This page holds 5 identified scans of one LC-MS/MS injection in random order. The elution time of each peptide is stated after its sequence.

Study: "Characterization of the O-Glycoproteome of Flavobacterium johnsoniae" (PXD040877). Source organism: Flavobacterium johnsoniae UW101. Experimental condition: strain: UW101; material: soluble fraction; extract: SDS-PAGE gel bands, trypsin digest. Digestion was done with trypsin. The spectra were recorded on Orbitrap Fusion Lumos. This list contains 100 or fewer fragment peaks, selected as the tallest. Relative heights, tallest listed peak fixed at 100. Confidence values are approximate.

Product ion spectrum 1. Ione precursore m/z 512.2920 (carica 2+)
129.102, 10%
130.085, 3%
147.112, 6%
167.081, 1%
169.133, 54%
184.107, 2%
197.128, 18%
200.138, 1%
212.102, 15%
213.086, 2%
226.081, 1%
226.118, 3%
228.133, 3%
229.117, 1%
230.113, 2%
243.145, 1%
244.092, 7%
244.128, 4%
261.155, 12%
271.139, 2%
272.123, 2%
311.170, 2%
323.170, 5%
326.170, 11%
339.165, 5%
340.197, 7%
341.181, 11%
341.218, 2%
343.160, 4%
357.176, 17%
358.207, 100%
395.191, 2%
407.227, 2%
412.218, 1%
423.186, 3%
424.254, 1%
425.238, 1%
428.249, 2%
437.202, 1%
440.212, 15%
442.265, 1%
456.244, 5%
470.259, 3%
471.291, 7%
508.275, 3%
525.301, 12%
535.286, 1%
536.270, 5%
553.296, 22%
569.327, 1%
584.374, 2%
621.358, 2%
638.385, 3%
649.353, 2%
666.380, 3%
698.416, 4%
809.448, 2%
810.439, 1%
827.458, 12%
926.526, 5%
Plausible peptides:
1) PVENLIPNK (0.99)
Peak assignments:
| m/z | ion |
|---|---|
| 358.207 | y3 |
| 169.133 | a2 |
| 553.296 | b5 |
| 197.128 | b2 |
| 357.176 | int ENL |
| 440.212 | b4 |
| 212.102 | int PN |
| 827.458 | y7 |
| 525.301 | a5 |
| 261.155 | y2 |
| 326.170 | b3 |
| 341.181 | y3-NH3 |
| 129.102 | y1-H2O |
| 244.092 | int EN |
| 471.291 | y4 |
| 340.197 | y3-H2O |
| 147.112 | y1 |
| 926.526 | y8 |
| 536.270 | b5-NH3 |
| 456.244 | int VENL |
| 339.165 | int ENL-H2O |
| 698.416 | y6 |
| 244.128 | y2-NH3 |
| 343.160 | int VEN |
| 666.380 | b6 |
| 638.385 | a6 |
| 130.085 | y1-NH3 |
| 423.186 | b4-NH3 |
| 228.133 | int NL |
| 470.259 | int ENLI |
| 341.218 | int NLI |
| 184.107 | int PN-CO |
| 649.353 | b6-NH3 |
| 584.374 | y5 |
| 809.448 | y7-H2O |
| 810.439 | y7-NH3 |
| 229.117 | int VE |
| 243.145 | y2-H2O |
| 226.081 | int EN-H2O |
| 412.218 | a4 |
| 200.138 | int NL-CO |
| 535.286 | b5-H2O |
RT (min): 34.0

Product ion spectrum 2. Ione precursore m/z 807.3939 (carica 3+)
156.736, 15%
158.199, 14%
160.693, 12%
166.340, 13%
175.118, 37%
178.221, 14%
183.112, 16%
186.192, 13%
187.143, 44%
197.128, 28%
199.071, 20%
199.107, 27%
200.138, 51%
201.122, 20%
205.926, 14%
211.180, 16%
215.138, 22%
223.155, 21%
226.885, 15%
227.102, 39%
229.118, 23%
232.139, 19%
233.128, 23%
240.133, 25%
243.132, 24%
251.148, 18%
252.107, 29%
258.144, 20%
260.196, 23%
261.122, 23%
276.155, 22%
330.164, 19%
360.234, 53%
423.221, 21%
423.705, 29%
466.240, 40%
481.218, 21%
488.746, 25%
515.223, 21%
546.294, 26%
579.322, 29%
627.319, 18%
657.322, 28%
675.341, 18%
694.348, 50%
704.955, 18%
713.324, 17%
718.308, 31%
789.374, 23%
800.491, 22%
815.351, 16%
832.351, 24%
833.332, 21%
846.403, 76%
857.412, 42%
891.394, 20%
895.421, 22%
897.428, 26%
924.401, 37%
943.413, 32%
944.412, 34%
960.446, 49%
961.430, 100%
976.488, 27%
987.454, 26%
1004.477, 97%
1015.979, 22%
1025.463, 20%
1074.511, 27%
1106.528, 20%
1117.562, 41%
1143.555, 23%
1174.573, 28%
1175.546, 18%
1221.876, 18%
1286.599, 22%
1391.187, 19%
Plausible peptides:
1) LTNHLDYFLETLNGNEAN[+0.9840]GRK (0.98)
Peak assignments:
| m/z | ion |
|---|---|
| 1004.477 | b8 |
| 846.403 | y8 |
| 360.234 | y3 |
| 694.348 | b6 |
| 960.446 | y9 |
| 187.143 | a2 |
| 857.412 | b7 |
| 1117.562 | b9 |
| 466.240 | b4 |
| 944.412 | y9-NH3 isotope |
| 943.413 | y9-NH3 |
| 579.322 | b5 |
| 423.705 | y8^2+ |
| 657.322 | y6-H2O |
| 197.128 | b2-H2O |
| 1174.573 | y11 |
| 976.488 | a8 |
| 987.454 | b8-NH3 |
| 546.294 | y5 |
| 789.374 | y7 |
| 1286.599 | y12-NH3 |
| 215.138 | b2 |
| 675.341 | y6 |
RT (min): 35.2

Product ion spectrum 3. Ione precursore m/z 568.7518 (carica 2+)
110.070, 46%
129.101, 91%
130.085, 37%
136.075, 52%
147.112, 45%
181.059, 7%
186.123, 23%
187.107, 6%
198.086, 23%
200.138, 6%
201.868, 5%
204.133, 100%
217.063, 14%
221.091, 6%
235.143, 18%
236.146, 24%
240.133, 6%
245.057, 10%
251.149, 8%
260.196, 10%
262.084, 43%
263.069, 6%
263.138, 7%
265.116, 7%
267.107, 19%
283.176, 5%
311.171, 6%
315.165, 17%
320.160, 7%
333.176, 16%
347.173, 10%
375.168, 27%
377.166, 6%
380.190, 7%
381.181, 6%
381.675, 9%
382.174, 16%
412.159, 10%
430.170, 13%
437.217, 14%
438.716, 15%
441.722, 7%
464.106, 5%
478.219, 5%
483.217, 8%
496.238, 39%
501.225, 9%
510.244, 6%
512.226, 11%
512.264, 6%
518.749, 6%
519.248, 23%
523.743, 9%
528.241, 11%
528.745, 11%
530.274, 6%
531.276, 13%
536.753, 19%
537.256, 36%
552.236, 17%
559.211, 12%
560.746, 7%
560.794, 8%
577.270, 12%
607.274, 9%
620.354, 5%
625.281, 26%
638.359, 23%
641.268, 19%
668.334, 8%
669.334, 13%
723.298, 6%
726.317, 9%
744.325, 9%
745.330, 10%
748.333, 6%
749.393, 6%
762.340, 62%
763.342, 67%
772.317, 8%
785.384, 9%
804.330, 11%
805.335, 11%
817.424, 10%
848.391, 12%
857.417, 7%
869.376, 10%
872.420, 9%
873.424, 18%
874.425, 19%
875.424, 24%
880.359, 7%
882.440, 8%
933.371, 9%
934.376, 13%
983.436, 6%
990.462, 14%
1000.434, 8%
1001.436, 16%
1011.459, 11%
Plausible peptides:
1) M[+15.9949]NIHEYQ[+0.9840]GK (0.99)
Peak assignments:
| m/z | ion |
|---|---|
| 204.133 | y2 |
| 129.101 | y1-H2O |
| 762.340 | y6 |
| 136.075 | Y immonium |
| 110.070 | H immonium |
| 147.112 | y1 |
| 262.084 | b2 |
| 496.238 | y4 |
| 130.085 | y1-NH3 |
| 375.168 | b3 |
| 625.281 | y5 |
| 875.424 | y7 |
| 186.123 | y2-H2O |
| 198.086 | b2-CH4SO |
| 641.268 | b5 |
| 536.753 | precursor-CH4SO^2+ |
| 315.165 | y3-H2O |
| 333.176 | y3 |
| 430.170 | int HEY |
| 559.211 | int HEYQ[+0.9840] |
| 577.270 | b5-CH4SO |
| 512.226 | b4 |
| 804.330 | b6 |
| 869.376 | b7-CH4SO |
| 245.057 | b2-NH3 |
| 412.159 | int HEY-H2O |
| 347.173 | a3 |
| 381.675 | y6^2+ |
| 607.274 | y5-H2O |
| 933.371 | b7 |
| 744.325 | y6-H2O |
| 380.190 | int IHE |
| 857.417 | y7-H2O |
| 311.171 | b3-CH4SO |
| 187.107 | y2-NH3 |
RT (min): 19.3

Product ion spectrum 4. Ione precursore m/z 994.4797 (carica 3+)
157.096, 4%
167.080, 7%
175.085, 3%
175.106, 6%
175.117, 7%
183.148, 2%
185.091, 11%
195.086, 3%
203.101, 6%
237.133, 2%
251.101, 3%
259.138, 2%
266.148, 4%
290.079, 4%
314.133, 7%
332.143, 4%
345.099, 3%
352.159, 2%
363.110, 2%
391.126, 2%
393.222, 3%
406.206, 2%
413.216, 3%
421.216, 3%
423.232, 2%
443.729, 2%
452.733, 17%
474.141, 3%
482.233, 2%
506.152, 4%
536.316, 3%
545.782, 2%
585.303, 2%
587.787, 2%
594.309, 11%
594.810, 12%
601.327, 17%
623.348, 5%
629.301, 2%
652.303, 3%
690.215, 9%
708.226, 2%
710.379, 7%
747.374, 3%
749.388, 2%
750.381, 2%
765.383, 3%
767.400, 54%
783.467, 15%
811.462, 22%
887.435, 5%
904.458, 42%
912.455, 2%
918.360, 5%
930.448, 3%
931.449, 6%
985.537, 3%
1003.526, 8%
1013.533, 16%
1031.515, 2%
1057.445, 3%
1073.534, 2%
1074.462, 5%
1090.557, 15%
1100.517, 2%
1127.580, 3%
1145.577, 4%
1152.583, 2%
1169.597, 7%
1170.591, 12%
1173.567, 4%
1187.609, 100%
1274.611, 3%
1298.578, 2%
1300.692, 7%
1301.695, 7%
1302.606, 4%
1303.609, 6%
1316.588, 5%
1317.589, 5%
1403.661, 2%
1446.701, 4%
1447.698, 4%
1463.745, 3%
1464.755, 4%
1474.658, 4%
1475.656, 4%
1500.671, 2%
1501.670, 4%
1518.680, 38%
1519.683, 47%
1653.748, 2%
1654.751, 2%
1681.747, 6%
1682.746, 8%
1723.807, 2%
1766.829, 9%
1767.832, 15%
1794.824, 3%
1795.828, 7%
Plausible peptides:
1) TTEIRPIW[+15.9949]C[+57.0215]ETDYLPSVHGSSLFTR (0.90)
Peak assignments:
| m/z | ion |
|---|---|
| 1187.609 | y11 |
| 767.400 | y7 |
| 1519.683 | b12 isotope |
| 904.458 | y8 |
| 1518.680 | b12 |
| 811.462 | b7 |
| 452.733 | y8^2+ |
| 601.327 | b5 |
| 1013.533 | b8 |
| 1767.832 | a14 isotope |
| 783.467 | a7 |
| 1090.557 | y10 |
| 1170.591 | y11-NH3 |
| 594.810 | y11^2+ isotope |
| 594.309 | y11^2+ |
| 185.091 | b2-H2O |
| 1766.829 | a14 |
| 1682.746 | b13 isotope |
| 1003.526 | y9 |
| 1169.597 | y11-H2O |
| 1301.695 | y12 isotope |
| 710.379 | y6 |
| 314.133 | b3-H2O |
| 175.117 | y1 |
| 1300.692 | y12 |
| 203.101 | b2 |
| 1681.747 | b13 |
| 1303.609 | b10 isotope |
| 175.106 | a2 |
| 887.435 | y8-NH3 |
| 623.348 | y5 |
| 1464.755 | y13 isotope |
| 1302.606 | b10 |
| 1173.567 | b9 |
| 290.079 | int C[+57.0215]E |
| 332.143 | b3 |
| 506.152 | int C[+57.0215]ETD |
| 1501.670 | b12-H2O isotope |
| 1145.577 | a9 |
| 195.086 | int HG |
| 421.216 | int PSVH |
| 1274.611 | a10 |
| 1463.745 | y13 |
| 985.537 | a8 |
| 413.216 | int PIW[+15.9949] |
| 1794.824 | b14 |
| 536.316 | y4 |
| 749.388 | y7-H2O |
| 1500.671 | b12-H2O |
| 237.133 | int VH |
| 1654.751 | a13 isotope |
| 406.206 | y3-NH3 |
| 259.138 | y2-NH3 |
| 1073.534 | y10-NH3 |
| 363.110 | int W[+15.9949]C[+57.0215] |
| 1403.661 | b11 |
| 391.126 | int C[+57.0215]ET |
| 423.232 | y3 |
| 1653.748 | a13 |
| 545.782 | y10^2+ |
| 443.729 | y8-H2O^2+ |
| 585.303 | y11-H2O^2+ |
RT (min): 35.6

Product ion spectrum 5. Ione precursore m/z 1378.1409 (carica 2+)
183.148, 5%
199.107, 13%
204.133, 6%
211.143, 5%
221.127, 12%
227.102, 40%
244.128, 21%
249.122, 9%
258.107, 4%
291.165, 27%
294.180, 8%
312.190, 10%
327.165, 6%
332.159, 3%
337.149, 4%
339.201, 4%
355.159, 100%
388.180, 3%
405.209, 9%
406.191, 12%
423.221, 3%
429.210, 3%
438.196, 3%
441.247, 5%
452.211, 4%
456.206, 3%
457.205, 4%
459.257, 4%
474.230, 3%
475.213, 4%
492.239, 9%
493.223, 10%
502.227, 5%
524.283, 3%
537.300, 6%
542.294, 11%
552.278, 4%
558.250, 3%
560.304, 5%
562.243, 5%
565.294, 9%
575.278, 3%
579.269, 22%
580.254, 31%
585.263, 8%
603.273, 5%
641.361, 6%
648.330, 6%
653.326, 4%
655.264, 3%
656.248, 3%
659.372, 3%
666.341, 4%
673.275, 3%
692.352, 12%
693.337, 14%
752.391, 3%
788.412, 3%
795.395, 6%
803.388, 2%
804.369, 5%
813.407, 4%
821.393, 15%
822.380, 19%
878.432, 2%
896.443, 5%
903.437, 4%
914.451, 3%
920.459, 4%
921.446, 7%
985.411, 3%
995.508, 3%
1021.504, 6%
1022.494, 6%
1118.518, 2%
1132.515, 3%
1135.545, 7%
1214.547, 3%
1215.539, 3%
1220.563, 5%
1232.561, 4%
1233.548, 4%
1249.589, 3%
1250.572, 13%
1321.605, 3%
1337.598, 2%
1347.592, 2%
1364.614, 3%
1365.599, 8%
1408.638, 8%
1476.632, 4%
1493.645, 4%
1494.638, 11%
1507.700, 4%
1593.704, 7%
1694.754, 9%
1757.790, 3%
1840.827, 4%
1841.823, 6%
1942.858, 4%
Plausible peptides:
1) TFPEQPLTFTVEDN[+0.9840]NTVEISSNSGK (0.90)
Peak assignments:
| m/z | ion |
|---|---|
| 355.159 | int PEQ |
| 291.165 | y3 |
| 579.269 | y6 |
| 821.393 | y8 |
| 1250.572 | y12 |
| 221.127 | a2 |
| 692.352 | y7 |
| 1494.638 | y14 |
| 312.190 | int PLT |
| 492.239 | y5 |
| 565.294 | int PEQPL |
| 405.209 | y4 |
| 1694.754 | y16 |
| 249.122 | b2 |
| 294.180 | int PLT-H2O |
| 1365.599 | y13 |
| 585.263 | b5-H2O |
| 1593.704 | y15 |
| 1135.545 | y11 |
| 204.133 | y2 |
| 1021.504 | y10 |
| 795.395 | b7-H2O |
| 1841.823 | y17 |
| 502.227 | int FPEQ |
| 560.304 | int PLTFT |
| 562.243 | y6-NH3 |
| 804.369 | y8-NH3 |
| 603.273 | b5 |
| 896.443 | b8-H2O |
| 920.459 | y9 |
| 457.205 | b4-H2O |
| 452.211 | int PEQP |
| 337.149 | int PEQ-H2O |
| 666.341 | int PEQPLT |
| 475.213 | b4 |
| 1232.561 | y12-H2O |
| 813.407 | b7 |
| 1476.632 | y14-H2O |
| 903.437 | y9-NH3 |
| 1233.548 | y12-NH3 |
| 1942.858 | y18 |
| 339.201 | int QPL |
| 459.257 | int PLTF |
| 575.278 | a5 |
| 1132.515 | y21-NH3^2+ |
| 914.451 | b8 |
| 474.230 | y5-H2O |
| 388.180 | y4-NH3 |
| 659.372 | int PLTFTV |
| 803.388 | y8-H2O |
| 1347.592 | y13-H2O |
| 1118.518 | y11-NH3 |
RT (min): 41.4